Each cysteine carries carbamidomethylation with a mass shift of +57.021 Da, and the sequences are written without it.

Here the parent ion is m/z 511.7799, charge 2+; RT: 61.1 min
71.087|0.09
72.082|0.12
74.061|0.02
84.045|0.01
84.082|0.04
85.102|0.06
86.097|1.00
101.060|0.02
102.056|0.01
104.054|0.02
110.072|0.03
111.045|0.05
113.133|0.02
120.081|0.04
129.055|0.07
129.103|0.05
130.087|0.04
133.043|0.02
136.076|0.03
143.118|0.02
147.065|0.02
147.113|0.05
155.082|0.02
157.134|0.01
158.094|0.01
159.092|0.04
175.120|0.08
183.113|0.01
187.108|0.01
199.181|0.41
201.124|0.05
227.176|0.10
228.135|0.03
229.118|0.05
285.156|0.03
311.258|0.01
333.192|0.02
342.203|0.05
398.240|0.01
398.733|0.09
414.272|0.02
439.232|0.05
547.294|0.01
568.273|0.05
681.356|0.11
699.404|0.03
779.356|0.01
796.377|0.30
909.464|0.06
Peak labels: Imm-L/I at 86.097, a2 at 199.181, y6 at 796.377, y5 at 681.356, b2 at 227.176, y1 at 175.120, y7 at 909.464, b3 at 342.203, int(LD) at 229.118, y4 at 568.273, int(LD-CO) at 201.124, y3 at 439.232, Imm-Y at 136.076, Imm-T at 74.061, Imm-E-H2O at 84.045, y1-NH3 at 158.094, Imm-E at 102.056, y6-NH3 at 779.356
Best candidate: LLDLETYR (prob. 0.99)
Theoretical neutral mass: 1021.5444 Da; Share of listed intensity explained: 68%; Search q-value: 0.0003; Neutral mass: 1021.545 Da

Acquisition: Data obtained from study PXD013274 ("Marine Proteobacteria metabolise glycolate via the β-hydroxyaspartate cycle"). Material from Paracoccus denitrificans PD1222 was analysed. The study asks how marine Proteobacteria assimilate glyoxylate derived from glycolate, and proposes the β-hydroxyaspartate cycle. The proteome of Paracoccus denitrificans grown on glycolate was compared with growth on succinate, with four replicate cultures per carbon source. Conditions of this sample: strain: PD1222; material: cells; time: mid-exponential phase; extract: SDS lysate, tryptic peptides (SP3). Digestion: trypsin. The experiment used Q Exactive as its mass spectrometer.